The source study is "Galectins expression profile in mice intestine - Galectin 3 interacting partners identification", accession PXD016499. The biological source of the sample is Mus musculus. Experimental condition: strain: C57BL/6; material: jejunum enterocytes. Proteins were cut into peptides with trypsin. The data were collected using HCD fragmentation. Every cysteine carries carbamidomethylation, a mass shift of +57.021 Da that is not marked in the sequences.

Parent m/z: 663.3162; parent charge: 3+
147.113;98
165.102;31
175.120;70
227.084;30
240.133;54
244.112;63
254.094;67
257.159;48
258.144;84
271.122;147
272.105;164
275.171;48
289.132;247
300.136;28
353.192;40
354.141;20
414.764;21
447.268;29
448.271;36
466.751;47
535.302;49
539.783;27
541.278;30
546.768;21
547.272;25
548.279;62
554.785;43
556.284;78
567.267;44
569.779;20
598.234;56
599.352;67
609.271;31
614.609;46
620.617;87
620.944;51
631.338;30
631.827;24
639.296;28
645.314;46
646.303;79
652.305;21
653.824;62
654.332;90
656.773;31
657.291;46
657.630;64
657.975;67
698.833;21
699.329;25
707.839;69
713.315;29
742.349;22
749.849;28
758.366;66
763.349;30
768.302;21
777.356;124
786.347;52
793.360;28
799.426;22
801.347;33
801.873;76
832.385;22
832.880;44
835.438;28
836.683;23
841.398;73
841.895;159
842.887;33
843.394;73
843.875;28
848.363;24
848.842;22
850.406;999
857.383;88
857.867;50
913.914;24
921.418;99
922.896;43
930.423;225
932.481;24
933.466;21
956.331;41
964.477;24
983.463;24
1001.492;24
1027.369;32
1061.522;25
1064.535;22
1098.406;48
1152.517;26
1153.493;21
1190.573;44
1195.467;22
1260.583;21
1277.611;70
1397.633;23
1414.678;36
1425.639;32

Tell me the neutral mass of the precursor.
1986.927 Da, from (m/z − 1.00728) × 3.

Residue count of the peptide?
It contains 16 residues.

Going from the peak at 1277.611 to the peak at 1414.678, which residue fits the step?
The separation is 137.067, consistent with histidine (H) at residue mass 137.059.

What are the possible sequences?
KCPSTHSEELRDCIQK (99%)

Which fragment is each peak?
| m/z | ion |
|---|---|
| 147.113 | y1 |
| 257.159 | y2-H2O |
| 258.144 | y2-NH3 |
| 271.122 | b2-H2O |
| 272.105 | b2-NH3 |
| 275.171 | y2 |
| 289.132 | b2 |
| 354.141 | internal HSE |
| 466.751 | y7++ |
| 548.279 | y4 |
| 620.617 | y15+++ |
| 645.314 | y5-H2O |
| 657.630 | precursor-NH3+++ |
| 698.833 | y11-H2O++ |
| 699.329 | y11-NH3++ |
| 707.839 | y11++ |
| 749.849 | y12-NH3++ |
| 758.366 | y12++ |
| 793.360 | y13-NH3++ |
| 801.873 | y13++ |
| 841.398 | y14-H2O++ |
| 841.895 | y14-NH3++ |
| 850.406 | y14++ |
| 857.383 | b14++ |
| 921.418 | b15++ |
| 930.423 | y15++ |
| 932.481 | y7 |
| 1061.522 | y8 |
| 1152.517 | b10-NH3 |
| 1190.573 | y9 |
| 1260.583 | y10-NH3 |
| 1277.611 | y10 |
| 1397.633 | y11-NH3 |
| 1414.678 | y11 |